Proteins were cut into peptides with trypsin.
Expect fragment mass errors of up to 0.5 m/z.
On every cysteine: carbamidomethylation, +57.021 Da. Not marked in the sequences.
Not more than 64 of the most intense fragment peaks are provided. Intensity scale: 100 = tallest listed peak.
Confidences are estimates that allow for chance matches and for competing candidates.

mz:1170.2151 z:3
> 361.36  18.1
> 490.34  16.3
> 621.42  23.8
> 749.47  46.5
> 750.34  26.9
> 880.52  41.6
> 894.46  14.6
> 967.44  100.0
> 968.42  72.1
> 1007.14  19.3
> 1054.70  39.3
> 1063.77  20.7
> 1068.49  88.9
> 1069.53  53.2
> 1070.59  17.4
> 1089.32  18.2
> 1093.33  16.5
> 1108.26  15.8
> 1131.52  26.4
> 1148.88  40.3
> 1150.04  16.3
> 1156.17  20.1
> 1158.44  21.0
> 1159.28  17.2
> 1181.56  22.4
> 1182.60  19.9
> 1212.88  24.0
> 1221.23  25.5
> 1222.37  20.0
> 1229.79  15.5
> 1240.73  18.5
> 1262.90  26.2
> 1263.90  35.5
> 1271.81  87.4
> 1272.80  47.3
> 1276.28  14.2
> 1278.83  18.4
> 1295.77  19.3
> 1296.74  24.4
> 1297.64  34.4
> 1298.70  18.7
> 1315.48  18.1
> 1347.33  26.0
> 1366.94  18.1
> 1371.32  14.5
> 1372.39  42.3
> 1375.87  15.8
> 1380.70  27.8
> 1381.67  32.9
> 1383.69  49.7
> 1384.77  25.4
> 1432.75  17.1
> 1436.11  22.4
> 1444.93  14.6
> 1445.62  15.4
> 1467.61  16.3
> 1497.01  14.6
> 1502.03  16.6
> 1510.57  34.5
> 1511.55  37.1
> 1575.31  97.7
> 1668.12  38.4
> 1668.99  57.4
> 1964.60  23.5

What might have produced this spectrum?
GLATFSLTEDVLKDEYDDLSDLTSMQMESVR, 99%

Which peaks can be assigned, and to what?
361.36 y3; 490.34 y4 or b5; 621.42 y5; 749.47 y6; 750.34 y6 M+1; 880.52 y7; 967.44 y8; 968.42 y8 M+1; 1007.14 b18++; 1054.70 b19-H2O++; 1063.77 b19++; 1068.49 y9; 1069.53 y9 M+1; 1131.52 y19++; 1181.56 y10; 1182.60 y10 M+1; 1221.23 b22++; 1229.79 b12-H2O; 1262.90 b23-H2O++; 1271.81 b23++; 1296.74 y11; 1315.48 b24++; 1375.87 b13; 1380.70 b25++; 1383.69 y12; 1384.77 y12 M+1; 1444.93 b26++; 1510.57 y26++ or b27++; 1668.12 b30++

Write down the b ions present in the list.
b13, b18, b19, b22, b23, b24, b25, b26 and b30.

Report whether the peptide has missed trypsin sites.
1, after K13.